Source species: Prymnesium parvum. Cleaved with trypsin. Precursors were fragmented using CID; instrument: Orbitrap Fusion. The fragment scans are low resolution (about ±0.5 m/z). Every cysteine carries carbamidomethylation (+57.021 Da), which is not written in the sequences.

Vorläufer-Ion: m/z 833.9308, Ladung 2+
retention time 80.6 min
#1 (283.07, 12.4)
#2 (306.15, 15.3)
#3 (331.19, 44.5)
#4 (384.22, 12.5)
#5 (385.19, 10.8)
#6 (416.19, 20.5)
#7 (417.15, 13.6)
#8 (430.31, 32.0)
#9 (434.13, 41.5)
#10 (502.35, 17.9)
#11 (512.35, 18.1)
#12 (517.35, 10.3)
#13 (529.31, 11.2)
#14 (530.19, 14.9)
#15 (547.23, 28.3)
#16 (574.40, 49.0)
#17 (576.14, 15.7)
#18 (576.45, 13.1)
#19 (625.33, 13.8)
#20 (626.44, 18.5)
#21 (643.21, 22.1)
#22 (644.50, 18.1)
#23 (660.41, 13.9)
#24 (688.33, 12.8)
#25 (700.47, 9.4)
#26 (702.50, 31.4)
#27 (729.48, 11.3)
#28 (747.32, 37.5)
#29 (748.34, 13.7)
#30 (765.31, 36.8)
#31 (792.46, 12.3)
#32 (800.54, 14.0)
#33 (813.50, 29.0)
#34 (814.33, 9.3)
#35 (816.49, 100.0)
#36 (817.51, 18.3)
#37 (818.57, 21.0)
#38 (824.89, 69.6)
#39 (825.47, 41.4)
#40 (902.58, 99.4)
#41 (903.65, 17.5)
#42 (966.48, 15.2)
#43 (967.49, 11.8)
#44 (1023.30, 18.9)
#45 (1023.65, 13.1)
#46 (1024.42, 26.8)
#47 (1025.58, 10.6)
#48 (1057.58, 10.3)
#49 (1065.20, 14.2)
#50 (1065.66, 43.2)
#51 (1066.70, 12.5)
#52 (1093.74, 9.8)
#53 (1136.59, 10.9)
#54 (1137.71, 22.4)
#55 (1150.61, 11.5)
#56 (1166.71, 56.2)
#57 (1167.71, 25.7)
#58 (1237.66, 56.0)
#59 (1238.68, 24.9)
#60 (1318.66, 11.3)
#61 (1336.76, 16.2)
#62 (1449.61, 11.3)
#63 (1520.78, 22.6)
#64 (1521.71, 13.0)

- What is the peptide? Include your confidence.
  AASSLATYAEQGSVLAK
Chance of being right: 0.99

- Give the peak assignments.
  y3 = 331.19, y5 = 517.35, y6 = 574.40, y7 = 702.50, y8^2 = 416.19, y9 = 902.58, y10 = 1065.66, y11 = 1166.71, y12 = 1237.66, b8 = 765.31, b12 = 1150.61, b14 = 1336.76, b16 = 1520.78, y8-H2O = 813.50, b14-H2O = 1318.66, b5 or y4 = 430.31, prec-H2O^2 = 824.89, y8-H2O iso1 = 814.33, y9 iso1 = 903.65, y10 iso1 = 1066.70, y11 iso1 = 1167.71, y12 iso1 = 1238.68, b16 iso1 = 1521.71

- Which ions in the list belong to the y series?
  y3, y5, y6, y7, y8, y9, y10, y11 and y12.